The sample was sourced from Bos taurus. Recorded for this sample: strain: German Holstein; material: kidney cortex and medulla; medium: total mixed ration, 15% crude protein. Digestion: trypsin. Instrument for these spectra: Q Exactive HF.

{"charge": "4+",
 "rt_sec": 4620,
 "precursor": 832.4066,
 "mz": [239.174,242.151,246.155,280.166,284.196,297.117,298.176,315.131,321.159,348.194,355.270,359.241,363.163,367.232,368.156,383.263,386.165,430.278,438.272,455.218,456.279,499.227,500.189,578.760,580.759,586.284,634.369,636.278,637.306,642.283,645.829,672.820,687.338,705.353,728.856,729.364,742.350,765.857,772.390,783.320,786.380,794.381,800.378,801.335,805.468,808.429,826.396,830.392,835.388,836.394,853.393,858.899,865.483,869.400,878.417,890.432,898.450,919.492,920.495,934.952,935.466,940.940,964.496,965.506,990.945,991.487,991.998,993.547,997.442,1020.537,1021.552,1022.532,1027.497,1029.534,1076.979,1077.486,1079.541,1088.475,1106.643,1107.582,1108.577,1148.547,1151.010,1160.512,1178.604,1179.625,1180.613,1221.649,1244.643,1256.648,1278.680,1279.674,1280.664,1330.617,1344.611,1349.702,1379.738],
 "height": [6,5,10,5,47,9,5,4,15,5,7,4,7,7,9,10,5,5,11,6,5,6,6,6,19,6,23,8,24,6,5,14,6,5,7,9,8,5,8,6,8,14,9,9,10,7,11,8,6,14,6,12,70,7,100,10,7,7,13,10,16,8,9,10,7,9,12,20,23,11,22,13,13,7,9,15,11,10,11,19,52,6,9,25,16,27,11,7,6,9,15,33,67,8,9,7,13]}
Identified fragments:
965.51	y8
1256.65	y11 +GPH
728.86	y13^2+ +AE
786.38	y14^2+ +D
878.42	y16^2+ +PS
934.95	y17^2+ +L
991.49	y18^2+ +L
801.34	b8
997.44	b10 +PV
1160.51	b11 +Y
1344.61	b13 +LA
869.40	y16-H2O^2+
783.32	b8-H2O
729.36	y13^2+ 13C
992.00	y18^2+ 13C
Sequence: SPEEGAETPVYLALLPSDAEGPHGEFISEKR selected as M+1
Confidence: unlikely, 25%
Other possibilities: something unlisted (likely, 75%)